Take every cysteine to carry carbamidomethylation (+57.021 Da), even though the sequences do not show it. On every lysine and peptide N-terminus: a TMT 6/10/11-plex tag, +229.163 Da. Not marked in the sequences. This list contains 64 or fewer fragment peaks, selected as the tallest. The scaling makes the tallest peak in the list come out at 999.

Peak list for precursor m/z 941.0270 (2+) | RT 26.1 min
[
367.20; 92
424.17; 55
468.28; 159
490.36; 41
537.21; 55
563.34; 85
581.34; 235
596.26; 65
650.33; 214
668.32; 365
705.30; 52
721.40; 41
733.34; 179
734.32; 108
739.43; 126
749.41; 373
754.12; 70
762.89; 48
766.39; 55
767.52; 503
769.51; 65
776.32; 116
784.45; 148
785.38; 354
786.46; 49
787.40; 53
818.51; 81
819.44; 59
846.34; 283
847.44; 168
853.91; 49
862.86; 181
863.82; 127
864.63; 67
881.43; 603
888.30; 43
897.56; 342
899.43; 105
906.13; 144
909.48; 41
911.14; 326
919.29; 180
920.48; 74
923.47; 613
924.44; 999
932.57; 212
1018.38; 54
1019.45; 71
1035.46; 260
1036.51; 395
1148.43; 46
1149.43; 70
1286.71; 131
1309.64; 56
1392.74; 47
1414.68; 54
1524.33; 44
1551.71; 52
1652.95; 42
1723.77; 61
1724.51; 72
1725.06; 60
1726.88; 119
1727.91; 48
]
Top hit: THQHIPYRENK, confident
Modifications: only the fixed ones
Elemental formula: C78[13C]8H135N23[15N]2O22
Calculated monoisotopic mass: 1880.0423 Da
Matched intensity: 16%
Cleavages seen: 6 of 10
Fragment matches:
- 468.28: b2
- 490.36: y2
- 596.26: b3
- 705.30: a4
- 733.34: b4
- 734.32: b4 13C
- 776.32: y10^2
- 818.51: a5
- 846.34: b5
- 847.44: b5 13C
- 1018.38: y6-NH3
- 1035.46: y6
- 1148.43: y7

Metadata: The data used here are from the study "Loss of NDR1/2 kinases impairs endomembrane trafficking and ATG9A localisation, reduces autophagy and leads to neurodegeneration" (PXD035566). Sample: Mus musculus. Peptides were produced with trypsin as the protease. Fragmentation by CID; spectra measured on Orbitrap Eclipse. Fragment tolerance: 0.5 m/z.